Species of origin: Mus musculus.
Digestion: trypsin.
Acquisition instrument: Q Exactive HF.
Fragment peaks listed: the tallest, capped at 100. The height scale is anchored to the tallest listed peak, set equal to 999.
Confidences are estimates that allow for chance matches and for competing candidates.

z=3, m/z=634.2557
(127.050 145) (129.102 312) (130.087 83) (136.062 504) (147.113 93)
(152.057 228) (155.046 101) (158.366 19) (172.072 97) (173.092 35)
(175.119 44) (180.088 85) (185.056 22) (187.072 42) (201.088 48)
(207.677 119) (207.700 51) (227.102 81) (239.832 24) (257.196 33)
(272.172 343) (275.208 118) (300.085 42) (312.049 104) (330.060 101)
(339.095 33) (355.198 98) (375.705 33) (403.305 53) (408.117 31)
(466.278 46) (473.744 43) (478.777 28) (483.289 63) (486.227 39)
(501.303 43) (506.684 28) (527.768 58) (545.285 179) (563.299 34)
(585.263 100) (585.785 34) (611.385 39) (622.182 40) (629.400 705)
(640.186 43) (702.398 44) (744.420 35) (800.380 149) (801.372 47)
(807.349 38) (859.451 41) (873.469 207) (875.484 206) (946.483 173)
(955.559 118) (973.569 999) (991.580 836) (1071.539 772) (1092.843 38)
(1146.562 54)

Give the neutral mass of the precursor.
From (m/z − 1.00728) × 3 we get 1899.745 Da.

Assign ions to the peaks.
129.102 → y1-H2O
130.087 → y1-NH3
147.113 → y1
155.046 → b2-NH3
172.072 → b2
257.196 → y2-H2O
275.208 → y2
403.305 → y3
473.744 → y8²⁺
611.385 → y5-H2O
629.400 → y5
744.420 → y6
859.451 → y7
946.483 → y8
1146.562 → y10

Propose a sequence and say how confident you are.
GNDS[Phospho]DGEAESDDPEKKK (prob. 0.99)

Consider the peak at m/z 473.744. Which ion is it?
The m/z 473.744 peak is y8²⁺, meaning the last 8 residues (SDDPEKKK), charge 2+.

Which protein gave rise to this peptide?
Vacuolar protein sorting-associated protein 4B (Vps4b, P46467), residues 99 to 115.

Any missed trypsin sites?
Total missed: 2 (after K15 and K16).

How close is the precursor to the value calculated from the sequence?
m/z (calc) = 634.2530; error = +4.3 ppm.